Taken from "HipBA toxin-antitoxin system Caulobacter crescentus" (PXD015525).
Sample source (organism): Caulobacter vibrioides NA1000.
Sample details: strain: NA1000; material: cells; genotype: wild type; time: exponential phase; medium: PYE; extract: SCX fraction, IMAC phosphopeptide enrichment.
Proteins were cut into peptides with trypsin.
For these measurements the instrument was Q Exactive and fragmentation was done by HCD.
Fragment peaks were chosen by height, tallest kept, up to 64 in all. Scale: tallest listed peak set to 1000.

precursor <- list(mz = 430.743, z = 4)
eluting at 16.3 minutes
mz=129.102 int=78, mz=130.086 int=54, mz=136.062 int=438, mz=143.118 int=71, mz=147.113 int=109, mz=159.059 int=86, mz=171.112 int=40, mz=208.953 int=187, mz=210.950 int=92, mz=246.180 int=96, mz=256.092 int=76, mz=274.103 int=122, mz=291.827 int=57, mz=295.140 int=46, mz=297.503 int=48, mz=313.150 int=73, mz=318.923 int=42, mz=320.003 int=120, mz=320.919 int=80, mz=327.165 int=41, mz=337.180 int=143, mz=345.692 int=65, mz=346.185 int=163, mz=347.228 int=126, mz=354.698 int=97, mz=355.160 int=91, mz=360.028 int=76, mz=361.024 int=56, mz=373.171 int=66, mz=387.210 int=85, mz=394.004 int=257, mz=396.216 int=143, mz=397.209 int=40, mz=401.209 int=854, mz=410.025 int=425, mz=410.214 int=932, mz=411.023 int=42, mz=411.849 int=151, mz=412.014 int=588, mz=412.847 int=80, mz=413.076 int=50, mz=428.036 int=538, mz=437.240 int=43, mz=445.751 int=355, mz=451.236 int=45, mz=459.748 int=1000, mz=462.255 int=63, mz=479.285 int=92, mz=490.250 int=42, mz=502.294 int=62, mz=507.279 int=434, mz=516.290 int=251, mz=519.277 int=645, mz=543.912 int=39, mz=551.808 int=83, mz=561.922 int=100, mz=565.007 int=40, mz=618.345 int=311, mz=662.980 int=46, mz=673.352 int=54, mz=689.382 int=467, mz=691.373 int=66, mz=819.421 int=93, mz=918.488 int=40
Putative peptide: RVNHPSQVLAVGDTVK
Assignment confidence: secure
Also possible: none close
Mods: none | Chemical formula: C74H126N24O23 | Monoisotopic mass: 1718.9428 Da | Bonds covered: 11 of 15 | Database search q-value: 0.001 | Measured neutral mass: 1718.943 Da | Stretches of unproven order: R1-H4, P5-S6
Annotation: 129.102 = y1-H2O, 130.086 = y1-NH3, 143.118 = int AV-CO, 147.113 = y1, 171.112 = int AV, 246.180 = y2, 256.092 = int GDT-H2O, 274.103 = int GDT, 295.140 = int PSQ-H2O, 313.150 = int PSQ, 337.180 = b6-H2O++, 346.185 = b6++, 347.228 = y3, 373.171 = int VGDT, 401.209 = b7-H2O++, 410.214 = b7++, 451.236 = b8-NH3++, 459.748 = b8++, 462.255 = y4, 479.285 = a4, 490.250 = b4-NH3, 507.279 = b4, 516.290 = b9++, 519.277 = y5, 551.808 = b10++, 618.345 = y6, 673.352 = b6-H2O, 689.382 = y7, 819.421 = b7, 918.488 = b8